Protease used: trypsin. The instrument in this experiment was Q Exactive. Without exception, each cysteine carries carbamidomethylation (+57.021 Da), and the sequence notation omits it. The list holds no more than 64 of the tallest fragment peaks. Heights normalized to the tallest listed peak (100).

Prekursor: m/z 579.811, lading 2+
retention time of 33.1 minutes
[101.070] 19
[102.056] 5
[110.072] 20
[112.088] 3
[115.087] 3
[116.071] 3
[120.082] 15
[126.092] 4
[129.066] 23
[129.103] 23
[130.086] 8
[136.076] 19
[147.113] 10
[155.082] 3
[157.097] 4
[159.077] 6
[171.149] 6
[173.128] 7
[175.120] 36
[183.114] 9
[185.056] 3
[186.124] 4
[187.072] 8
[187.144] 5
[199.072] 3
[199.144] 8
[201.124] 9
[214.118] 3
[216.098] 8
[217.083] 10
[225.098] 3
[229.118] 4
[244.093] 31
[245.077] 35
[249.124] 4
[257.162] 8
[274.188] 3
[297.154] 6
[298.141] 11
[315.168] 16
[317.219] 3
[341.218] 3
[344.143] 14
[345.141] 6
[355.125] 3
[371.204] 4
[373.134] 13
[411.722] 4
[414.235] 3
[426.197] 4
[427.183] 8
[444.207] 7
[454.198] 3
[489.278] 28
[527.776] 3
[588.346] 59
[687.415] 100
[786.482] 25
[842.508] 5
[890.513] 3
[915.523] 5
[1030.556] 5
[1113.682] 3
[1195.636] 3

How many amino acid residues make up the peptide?
It has 10 residues.

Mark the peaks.
y1 at 175.12, y2 at 274.19, y7 at 786.48, y8 at 915.52, y9 at 1030.56, b2 at 244.09, b3 at 373.13, y2-NH3 at 257.16, b3-H2O at 355.13, a1 at 101.07, a2 at 216.10, a3 at 345.14, imm E at 102.06, imm R-NH3 at 112.09

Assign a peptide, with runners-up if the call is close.
QDEIAEKAVR
Conf.: secure, 99%